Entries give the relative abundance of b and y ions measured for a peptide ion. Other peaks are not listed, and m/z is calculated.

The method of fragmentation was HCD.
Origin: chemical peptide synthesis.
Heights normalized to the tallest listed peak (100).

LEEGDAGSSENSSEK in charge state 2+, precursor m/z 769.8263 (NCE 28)
147.113,6 y1
243.134,100 b2
276.155,4 y2
363.187,10 y3
372.177,23 b3
429.198,6 b4
450.219,10 y4
462.699,1 y9 2+
498.217,5 y10 2+
544.225,18 b5
555.731,1 y11 2+
564.262,14 y5
584.242,2 y12 2+
615.262,12 b6
648.763,33 y13 2+
672.284,5 b7
693.305,9 y6
713.284,11 y14 2+
759.316,4 b8
780.337,30 y7
846.348,1 b9
867.369,29 y8
924.391,94 y9
975.390,1 b10
995.428,47 y10
1089.433,1 b11
1110.455,18 y11
1167.476,49 y12
1176.465,1 b12
1296.519,56 y13
1392.540,1 b14
1425.561,4 y14

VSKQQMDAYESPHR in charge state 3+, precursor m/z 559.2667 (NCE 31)
156.593,2 y2 2+
175.119,27 y1
187.108,9 b2
205.119,14 y3 2+
248.635,8 y4 2+
312.178,6 y2
315.203,2 b3
394.688,10 y6 2+
409.231,49 y3
430.206,3 y7 2+
443.261,7 b4
444.716,4 b8 2+
496.263,97 y4
526.247,3 b9 2+
553.240,7 y9 2+
571.320,8 b5
625.305,100 y5
681.299,7 y11 2+
745.346,17 y12 2+
788.369,51 y6
788.862,32 y13 2+
817.387,9 b7
859.406,24 y7
888.424,26 b8
974.433,26 y8
1051.488,3 b9
1105.473,8 y9
1233.532,3 y10

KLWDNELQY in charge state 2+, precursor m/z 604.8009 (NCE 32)
182.081,77 y1
242.186,9 b2
310.140,13 y2
393.693,8 b6 2+
428.266,15 b3
543.293,13 b4
657.336,11 b5
786.378,100 b6
899.462,53 b7
1027.521,22 b8

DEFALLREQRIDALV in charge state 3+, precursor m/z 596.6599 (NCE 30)
118.086,16 y1
231.170,3 y2
245.077,27 b2
392.145,5 b3
463.182,2 b4
550.315,2 y9 2+
606.857,8 y10 2+
629.831,1 b10 2+
663.399,18 y11 2+
686.373,1 b11 2+
698.917,53 y12 2+
743.886,27 b12 2+
772.451,100 y13 2+
779.405,47 b13 2+
814.478,1 y7
835.947,49 b14 2+
943.521,1 y8
974.494,1 b8

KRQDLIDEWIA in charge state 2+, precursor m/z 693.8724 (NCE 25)
203.139,12 y2
285.203,1 b2
377.732,1 b6 2+
389.218,3 y3
413.262,1 b3
435.246,5 b7 2+
499.767,11 b8 2+
518.261,3 y4
528.289,8 b4
592.807,95 b9 2+
633.288,1 y5
641.373,5 b5
649.349,100 b10 2+
754.457,9 b6
859.456,1 y7
869.484,11 b7
998.527,11 b8
1184.606,13 b9
1258.643,1 y10

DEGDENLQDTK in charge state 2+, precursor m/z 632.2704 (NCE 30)
147.113,26 y1
245.077,66 b2
248.160,30 y2
302.098,14 b3
363.187,32 y3
417.125,8 b4
491.246,28 y4
604.330,13 y5
718.373,33 y6
847.416,23 y7
962.443,21 y8
1019.464,100 y9

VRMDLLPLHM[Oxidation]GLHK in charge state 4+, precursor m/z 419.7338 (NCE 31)
147.113,20 y1
251.626,3 b4 2+
256.177,3 b2
284.172,6 y2
308.168,2 b5 2+
316.841,3 y8 3+
369.689,16 y6 2+
387.217,1 b3
426.231,9 y7 2+
454.277,6 y4
474.758,52 y8 2+
502.244,88 b4
538.308,1 b9 2+
601.313,9 y5
615.328,100 b5
728.412,4 b6
738.372,15 y6
851.456,3 y7

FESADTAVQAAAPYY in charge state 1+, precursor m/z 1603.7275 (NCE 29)
277.118,27 b2
345.145,10 y2
364.150,10 b3
435.187,11 b4
442.197,100 y3
513.234,27 y4
550.214,29 b5
584.271,3 y5
651.262,24 b6
655.309,10 y6
722.299,70 b7
783.367,18 y7
821.368,59 b8
882.436,3 y8
949.426,29 b9
1020.463,62 b10
1091.500,53 b11
1162.537,36 b12

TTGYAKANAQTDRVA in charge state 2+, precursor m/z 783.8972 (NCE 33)
203.103,14 b2
260.124,12 b3
345.224,22 y3
423.187,11 b4
460.251,5 y4
494.225,8 b5
537.289,33 y10 2+
561.299,13 y5
572.807,22 y11 2+
622.320,6 b6
654.339,11 y12 2+
682.849,41 y13 2+
689.358,14 y6
689.839,15 b13 2+
693.357,14 b7
733.373,20 y14 2+
739.373,10 b14 2+
760.395,20 y7
874.438,55 y8
945.475,100 y9
1073.570,53 y10
1144.607,40 y11
1222.570,4 b12
1307.670,4 y12
1364.692,15 y13